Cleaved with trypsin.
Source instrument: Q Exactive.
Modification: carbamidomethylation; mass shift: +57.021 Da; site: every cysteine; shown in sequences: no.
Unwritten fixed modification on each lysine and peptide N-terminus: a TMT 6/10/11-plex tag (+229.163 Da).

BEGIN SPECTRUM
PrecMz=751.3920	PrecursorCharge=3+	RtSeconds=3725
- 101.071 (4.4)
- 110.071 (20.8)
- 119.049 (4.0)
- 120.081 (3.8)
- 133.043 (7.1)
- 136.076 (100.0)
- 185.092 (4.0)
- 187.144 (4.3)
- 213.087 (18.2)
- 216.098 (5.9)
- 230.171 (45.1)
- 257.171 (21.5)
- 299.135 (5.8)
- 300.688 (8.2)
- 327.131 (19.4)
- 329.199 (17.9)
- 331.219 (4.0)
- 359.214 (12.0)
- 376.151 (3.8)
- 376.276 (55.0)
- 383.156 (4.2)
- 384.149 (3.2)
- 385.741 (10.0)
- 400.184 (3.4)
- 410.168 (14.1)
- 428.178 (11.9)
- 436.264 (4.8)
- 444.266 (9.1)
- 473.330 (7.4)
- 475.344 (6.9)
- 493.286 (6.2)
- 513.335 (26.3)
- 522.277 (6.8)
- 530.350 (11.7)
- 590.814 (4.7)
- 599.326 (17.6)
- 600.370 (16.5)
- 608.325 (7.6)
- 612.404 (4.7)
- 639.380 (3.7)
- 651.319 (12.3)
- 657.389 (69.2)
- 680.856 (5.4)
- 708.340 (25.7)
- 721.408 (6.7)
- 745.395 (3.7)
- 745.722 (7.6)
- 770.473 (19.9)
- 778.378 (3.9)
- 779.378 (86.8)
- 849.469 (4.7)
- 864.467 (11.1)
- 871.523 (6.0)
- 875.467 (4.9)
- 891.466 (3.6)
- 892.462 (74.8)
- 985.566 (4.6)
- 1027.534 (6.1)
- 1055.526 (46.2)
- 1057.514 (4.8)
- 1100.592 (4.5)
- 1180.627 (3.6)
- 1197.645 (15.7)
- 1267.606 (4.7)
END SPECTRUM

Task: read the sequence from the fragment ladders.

The precursor's neutral mass is 2251.154 Da, given m/z 751.3920 and charge 3+.

Stepping through the y ions from the C-terminus, beginning from water plus a proton (19.018):
y1 376.276: +357.258 = K(+229.16)
y2 513.335: +137.059 = H
y3 600.370: +87.035 = S
y4 657.389: +57.019 = G
y5 770.473: +113.084 = L/I
y6 871.523: +101.050 = T
y7 985.566: +114.043 = N
y8 1100.592: +115.026 = D
y9 1197.645: +97.053 = P
MH+ - last y ion: 1054.52 = an unresolved gap

b-ion ladder, read starting at the N-terminus, from a single proton (1.007):
b1 359.214: +358.207 = E with the terminal +229.16
b2 522.277: +163.063 = Y
b3 651.319: +129.042 = E
b4 708.340: +57.021 = G
b5 779.378: +71.038 = A
b6 892.462: +113.084 = L/I
b7 1055.526: +163.064 = Y
b9 1267.606: +212.080 = possibly D + P

Record: peptide EYEGAIYPDNTIGSHK, matched; mass 2251.153 Da, calculated. Telling L from I takes more than these masses.

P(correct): 99%
Assignments:
110.071 immonium H
136.076 immonium Y
185.092 int PD-CO
213.087 int PD
216.098 int NT
230.171 intact tag
257.171 y_2++
300.688 y_3++
327.131 int PDN
329.199 y_4++
331.219 a_1
359.214 b_1
376.151 int YPD
376.276 y_1
385.741 y_5++
428.178 int PDNT
436.264 y_6++
493.286 y_7++
513.335 y_2
522.277 b_2
590.814 y_9-NH3++
599.326 y_9++
600.370 y_3
639.380 y_4-H2O
651.319 b_3
657.389 y_4
680.856 y_10++
708.340 b_4
745.395 prec-H2O+++
745.722 prec-NH3+++
770.473 y_5
779.378 b_5
864.467 a_6
871.523 y_6
892.462 b_6
985.566 y_7
1027.534 a_7
1055.526 b_7
1100.592 y_8
1180.627 y_9-NH3
1197.645 y_9
1267.606 b_9